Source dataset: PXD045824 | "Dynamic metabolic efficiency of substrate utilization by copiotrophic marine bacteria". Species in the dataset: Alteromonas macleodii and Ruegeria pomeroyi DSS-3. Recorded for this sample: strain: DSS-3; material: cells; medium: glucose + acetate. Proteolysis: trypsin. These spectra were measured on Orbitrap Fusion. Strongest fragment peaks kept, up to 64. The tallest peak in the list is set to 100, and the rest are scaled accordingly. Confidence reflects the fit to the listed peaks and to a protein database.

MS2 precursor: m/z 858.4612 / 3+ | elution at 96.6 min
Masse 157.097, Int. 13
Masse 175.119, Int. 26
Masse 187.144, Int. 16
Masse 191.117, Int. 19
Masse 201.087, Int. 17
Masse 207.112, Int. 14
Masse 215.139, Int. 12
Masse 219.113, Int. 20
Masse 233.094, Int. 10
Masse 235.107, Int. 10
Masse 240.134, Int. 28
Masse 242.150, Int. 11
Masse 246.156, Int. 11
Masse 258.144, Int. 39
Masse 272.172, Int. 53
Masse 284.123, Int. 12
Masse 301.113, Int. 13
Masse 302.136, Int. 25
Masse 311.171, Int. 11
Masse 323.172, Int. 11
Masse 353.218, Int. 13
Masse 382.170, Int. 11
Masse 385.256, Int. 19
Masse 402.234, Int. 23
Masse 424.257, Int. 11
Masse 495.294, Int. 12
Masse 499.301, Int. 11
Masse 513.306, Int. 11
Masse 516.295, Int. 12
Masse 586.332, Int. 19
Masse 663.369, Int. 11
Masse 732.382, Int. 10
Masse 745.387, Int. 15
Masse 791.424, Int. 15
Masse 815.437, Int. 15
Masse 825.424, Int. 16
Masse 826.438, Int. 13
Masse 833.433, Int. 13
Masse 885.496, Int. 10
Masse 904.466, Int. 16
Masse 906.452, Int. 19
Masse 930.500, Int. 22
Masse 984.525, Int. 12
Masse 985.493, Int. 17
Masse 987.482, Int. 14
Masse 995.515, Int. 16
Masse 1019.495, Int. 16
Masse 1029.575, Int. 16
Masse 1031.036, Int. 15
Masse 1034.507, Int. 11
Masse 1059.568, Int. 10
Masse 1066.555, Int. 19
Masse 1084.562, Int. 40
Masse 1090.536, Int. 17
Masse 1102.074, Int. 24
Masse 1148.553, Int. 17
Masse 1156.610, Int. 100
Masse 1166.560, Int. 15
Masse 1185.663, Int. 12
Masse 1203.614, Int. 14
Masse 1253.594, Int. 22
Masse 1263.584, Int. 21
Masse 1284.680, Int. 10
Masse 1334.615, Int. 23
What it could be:
#1 GVTLAAASTMEKDLGVVGKNNVEAAK 0.90
Mods: none
Molecular formula: C109H189N31O38S
Error: +3.4 ppm
Explained intensity: 23%
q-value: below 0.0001
From protein: Large ribosomal subunit protein uL18 (rplR, Q5LW42)
Location: 49-74
Protein's organism: Ruegeria pomeroyi
Order taken from the database: G1-V2, S8-L14, G15-V16, G18-K19, N20-K26
Assignments: 157.097 b(2)+ | 240.134 b(3)-H2O+ | 258.144 b(3)+ | 353.218 b(4)-H2O+ | 424.257 b(5)-H2O+ | 495.294 b(6)-H2O+ | 513.306 b(6)+ | 745.387 y(7)+ | 930.500 y(9)+ | 995.515 y(19)++ | 1029.575 y(10)+ | 1031.036 y(20)++ | 1066.555 y(21)++ | 1102.074 y(22)++ | 1185.663 y(12)+